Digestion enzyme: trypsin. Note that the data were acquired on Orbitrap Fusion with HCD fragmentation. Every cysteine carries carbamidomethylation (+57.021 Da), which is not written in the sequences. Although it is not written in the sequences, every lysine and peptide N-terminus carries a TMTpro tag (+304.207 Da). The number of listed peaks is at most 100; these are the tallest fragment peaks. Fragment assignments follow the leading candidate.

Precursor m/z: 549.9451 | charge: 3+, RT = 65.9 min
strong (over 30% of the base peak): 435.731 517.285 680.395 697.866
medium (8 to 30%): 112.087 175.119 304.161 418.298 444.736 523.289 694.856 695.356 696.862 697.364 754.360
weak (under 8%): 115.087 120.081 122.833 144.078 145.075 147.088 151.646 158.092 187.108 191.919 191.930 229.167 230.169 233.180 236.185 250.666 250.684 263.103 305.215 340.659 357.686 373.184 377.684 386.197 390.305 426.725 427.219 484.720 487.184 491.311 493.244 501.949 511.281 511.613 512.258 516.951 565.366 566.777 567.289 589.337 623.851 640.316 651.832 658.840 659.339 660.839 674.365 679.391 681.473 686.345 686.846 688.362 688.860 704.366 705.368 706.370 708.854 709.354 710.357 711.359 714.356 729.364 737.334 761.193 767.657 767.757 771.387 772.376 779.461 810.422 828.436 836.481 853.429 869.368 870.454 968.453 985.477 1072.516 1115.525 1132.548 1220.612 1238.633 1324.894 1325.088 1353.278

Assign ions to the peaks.
175.12: y1
304.16: y2
869.37: y7
484.72: y8++
418.30: b1
565.37: b2
680.40: b3
779.46: b4
836.48: b5
589.34: b8++
158.09: y1-NH3
373.18: y3-H3PO4
357.69: y6-H3PO4++
771.39: y7-H3PO4
386.20: y7-H3PO4++
870.45: y8-H3PO4
435.73: y8-H3PO4++
985.48: y9-H3PO4
493.24: y9-H3PO4++
1132.55: y10-H3PO4
566.78: y10-H3PO4++
623.85: b9-H3PO4++
688.36: b10-H3PO4++
390.31: a1
517.29: precursor-H3PO4+++
263.10: FD internal
112.09: imm R-NH3
120.08: imm F
305.22: cleaved tag
688.86: b10-H3PO4++ isotope

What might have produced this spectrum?
LFDVGGQRS[Phospho]ER 0.99

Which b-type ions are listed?
b1, b2, b3, b4, b5 and b8.

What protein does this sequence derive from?
Guanine nucleotide-binding protein G(o) subunit alpha (Gnao1, P18872), residues 199 to 209.

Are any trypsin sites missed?
No cut occurred after R8, so the count is 1.

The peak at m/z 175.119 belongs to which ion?
Ion y1 is the peak at m/z 175.119: the last residue (R), charge 1+.